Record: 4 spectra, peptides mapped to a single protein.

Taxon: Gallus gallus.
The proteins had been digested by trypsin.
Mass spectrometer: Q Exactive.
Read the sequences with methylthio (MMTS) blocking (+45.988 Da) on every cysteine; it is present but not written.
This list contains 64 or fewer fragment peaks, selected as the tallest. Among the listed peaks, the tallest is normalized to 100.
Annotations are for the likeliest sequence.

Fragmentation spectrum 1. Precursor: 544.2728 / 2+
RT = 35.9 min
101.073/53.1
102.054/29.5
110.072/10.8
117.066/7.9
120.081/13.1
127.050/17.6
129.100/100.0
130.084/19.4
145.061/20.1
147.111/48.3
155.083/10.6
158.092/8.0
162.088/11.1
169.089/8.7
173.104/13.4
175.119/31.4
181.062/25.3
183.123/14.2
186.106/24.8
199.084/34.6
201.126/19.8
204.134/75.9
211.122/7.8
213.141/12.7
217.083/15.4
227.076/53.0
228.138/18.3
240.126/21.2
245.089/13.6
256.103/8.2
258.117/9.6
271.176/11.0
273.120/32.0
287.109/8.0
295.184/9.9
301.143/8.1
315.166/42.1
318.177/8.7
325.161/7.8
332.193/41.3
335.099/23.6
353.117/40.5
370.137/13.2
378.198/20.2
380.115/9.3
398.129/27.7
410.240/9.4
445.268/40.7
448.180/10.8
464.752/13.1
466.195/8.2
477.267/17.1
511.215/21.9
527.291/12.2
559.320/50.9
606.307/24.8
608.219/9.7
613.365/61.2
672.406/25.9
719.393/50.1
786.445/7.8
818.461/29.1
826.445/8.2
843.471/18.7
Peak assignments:
y1: 147.111
y2: 204.134
y3: 332.193
y4: 445.268
y5: 559.320
y6: 672.406
y7: 786.445
y8: 843.471
y1-NH3: 130.084
y3-NH3: 315.166
y8-NH3: 826.445
b4-H2O: 398.129
b5-H2O: 511.215
a1: 102.054
a2: 217.083
Top candidate: EDGNLNLQGK (very high)

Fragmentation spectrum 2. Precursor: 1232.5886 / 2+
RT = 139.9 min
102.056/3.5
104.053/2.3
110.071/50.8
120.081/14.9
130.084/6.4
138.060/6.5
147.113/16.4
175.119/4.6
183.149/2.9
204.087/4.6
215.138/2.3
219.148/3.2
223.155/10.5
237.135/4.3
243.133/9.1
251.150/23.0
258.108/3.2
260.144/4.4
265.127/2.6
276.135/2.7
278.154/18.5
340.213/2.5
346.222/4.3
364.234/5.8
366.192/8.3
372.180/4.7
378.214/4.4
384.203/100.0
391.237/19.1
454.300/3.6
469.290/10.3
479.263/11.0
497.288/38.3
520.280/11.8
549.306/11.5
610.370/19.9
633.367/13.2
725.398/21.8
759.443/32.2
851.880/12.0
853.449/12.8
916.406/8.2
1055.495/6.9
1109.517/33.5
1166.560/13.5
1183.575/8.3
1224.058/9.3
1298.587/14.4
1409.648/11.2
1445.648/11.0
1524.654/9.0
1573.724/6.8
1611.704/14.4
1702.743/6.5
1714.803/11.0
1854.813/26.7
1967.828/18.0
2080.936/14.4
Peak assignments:
y1: 147.113
y2: 278.154
y3: 391.237
y4: 520.280
y5: 633.367
y9: 1166.560
y11: 1409.648
y13: 1611.704
y15: 1854.813
y17: 2080.936
y18^2: 1109.517
b3: 384.203
b4: 497.288
b5: 610.370
b6: 725.398
b7: 853.449
b9: 1055.495
b10: 1183.575
b11: 1298.587
b12: 1445.648
b13: 1573.724
b14: 1702.743
b14^2: 851.880
b15^2: 916.406
y1-NH3: 130.084
y2-H2O: 260.144
b3-H2O: 366.192
a2: 219.148
a4: 469.290
p-NH3^2: 1224.058
internal EL-CO: 215.138
internal HL-CO: 223.155
internal VH: 237.135
internal EL: 243.133
internal HL: 251.150
internal QE: 258.108
internal FQ: 276.135
internal HLL: 364.234
internal HLLD: 479.263
E immonium: 102.056
M immonium: 104.053
H immonium: 110.071
F immonium: 120.081
Top candidate: FVHLLDQSDQDFQEELELMK (very high)

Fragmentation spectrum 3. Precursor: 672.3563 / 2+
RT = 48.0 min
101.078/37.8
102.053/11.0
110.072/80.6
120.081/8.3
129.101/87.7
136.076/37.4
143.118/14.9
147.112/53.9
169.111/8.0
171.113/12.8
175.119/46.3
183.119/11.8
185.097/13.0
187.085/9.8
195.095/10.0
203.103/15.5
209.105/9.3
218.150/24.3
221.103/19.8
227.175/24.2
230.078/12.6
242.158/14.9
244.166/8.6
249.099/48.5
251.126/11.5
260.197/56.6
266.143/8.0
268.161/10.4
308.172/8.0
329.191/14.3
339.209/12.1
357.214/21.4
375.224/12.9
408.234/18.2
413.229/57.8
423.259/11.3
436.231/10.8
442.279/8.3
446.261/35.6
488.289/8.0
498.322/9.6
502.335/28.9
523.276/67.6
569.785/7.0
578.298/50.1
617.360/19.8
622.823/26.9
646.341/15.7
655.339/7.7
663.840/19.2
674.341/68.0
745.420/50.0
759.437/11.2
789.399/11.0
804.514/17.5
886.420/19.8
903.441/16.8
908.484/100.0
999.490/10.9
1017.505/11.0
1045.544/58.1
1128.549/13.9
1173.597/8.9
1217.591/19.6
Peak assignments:
y1: 175.119
y4: 502.335
y5: 617.360
y6: 745.420
y7: 908.484
y8: 1045.544
y8^2: 523.276
y9: 1173.597
y10^2: 622.823
b2: 171.113
b4: 436.231
y9-H2O^2: 578.298
a2: 143.118
a4: 408.234
p-NH3^2: 663.840
H immonium: 110.072
Y immonium: 136.076
Top candidate: VAQHYQDTLLR (very high)

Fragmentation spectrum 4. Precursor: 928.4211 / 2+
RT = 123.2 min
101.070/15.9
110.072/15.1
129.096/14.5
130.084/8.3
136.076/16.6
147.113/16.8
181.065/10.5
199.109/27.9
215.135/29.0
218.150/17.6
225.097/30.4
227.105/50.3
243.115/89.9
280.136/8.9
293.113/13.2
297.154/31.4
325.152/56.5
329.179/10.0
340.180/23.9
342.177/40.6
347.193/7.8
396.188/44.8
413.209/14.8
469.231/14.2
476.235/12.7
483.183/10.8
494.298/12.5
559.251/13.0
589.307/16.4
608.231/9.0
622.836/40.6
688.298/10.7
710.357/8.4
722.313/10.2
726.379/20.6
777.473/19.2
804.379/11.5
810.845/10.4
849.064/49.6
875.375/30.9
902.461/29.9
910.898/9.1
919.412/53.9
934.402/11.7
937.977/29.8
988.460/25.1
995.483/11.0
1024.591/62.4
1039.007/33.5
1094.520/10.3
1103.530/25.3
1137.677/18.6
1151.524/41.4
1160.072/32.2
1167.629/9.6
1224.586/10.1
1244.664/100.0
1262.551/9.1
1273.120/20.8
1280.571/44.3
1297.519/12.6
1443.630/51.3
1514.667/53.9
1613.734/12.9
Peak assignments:
y1: 147.113
y2: 218.150
y3: 347.193
y4: 476.235
y6: 726.379
y7: 875.375
y8: 988.460
y9: 1151.524
y10: 1280.571
y11: 1443.630
y11^2: 722.313
y12: 1514.667
y13: 1613.734
b3: 342.177
y1-NH3: 130.084
y3-H2O: 329.179
y10-H2O: 1262.551
b2-H2O: 225.097
b3-NH3: 325.152
b4-NH3: 396.188
b5-NH3: 559.251
b6-NH3: 688.298
b13-H2O^2: 810.845
a1: 101.070
p-H2O^2: 919.412
internal YE: 293.113
H immonium: 110.072
Y immonium: 136.076
Top candidate: QNVAYEYLCHLEEAK (very high)

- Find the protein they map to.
  IQ motif containing GTPase activating protein 3 (IQGAP1, A0A8V0WZC4).